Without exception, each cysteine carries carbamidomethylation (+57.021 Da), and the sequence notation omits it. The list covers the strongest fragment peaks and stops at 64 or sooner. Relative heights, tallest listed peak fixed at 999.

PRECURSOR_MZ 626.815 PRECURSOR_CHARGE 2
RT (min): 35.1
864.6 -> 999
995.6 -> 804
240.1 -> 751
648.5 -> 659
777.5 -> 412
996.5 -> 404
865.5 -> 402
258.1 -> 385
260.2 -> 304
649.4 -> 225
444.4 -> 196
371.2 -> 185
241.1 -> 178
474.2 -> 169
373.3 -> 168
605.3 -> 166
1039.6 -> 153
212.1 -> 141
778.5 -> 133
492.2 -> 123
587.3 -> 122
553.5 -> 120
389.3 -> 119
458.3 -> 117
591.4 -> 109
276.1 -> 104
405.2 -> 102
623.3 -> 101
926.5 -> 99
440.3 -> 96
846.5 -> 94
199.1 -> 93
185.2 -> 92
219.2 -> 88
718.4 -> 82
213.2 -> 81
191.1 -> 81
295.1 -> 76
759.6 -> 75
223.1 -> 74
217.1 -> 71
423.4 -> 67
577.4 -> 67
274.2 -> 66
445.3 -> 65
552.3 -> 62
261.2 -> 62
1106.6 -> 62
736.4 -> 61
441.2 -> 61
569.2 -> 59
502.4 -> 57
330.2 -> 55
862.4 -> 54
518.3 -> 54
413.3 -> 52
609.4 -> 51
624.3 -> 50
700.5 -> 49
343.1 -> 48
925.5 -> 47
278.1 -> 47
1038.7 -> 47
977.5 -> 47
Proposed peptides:
  EQMSEGFAILK [0.99]
Formula: C55H89N13O18S; Theoretical neutral mass: 1251.6169 Da; Explained intensity: 69%; Neutral mass: 1251.615 Da
What each peak is: 260.2: y2 | 373.3: y3 | 444.4: y4 | 591.4: y5 | 648.5: y6 | 777.5: y7 | 864.6: y8 | 995.6: y9 | 258.1: b2 | 605.3: b5 | 759.6: y7-H2O | 846.5: y8-H2O | 553.5: y10-H2O²⁺ | 240.1: b2-H2O | 371.2: b3-H2O | 458.3: b4-H2O | 587.3: b5-H2O | 862.4: b8-H2O | 389.3: b3 or y7²⁺ | 445.3: y4 isotope | 649.4: y6 isotope | 778.5: y7 isotope | 865.5: y8 isotope | 996.5: y9 isotope

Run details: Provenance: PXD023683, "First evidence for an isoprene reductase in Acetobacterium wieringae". Conditions of this sample: organism: enrichment culture (Acetobacterium wieringae and Comamonas sp.); material: cells; medium: H2/bicarbonate minimal medium; treatment: isoprene; time: 10 days. The sample was digested using trypsin. These are HCD spectra acquired on Orbitrap Fusion Lumos. Fragment m/z values are accurate only to about 0.5.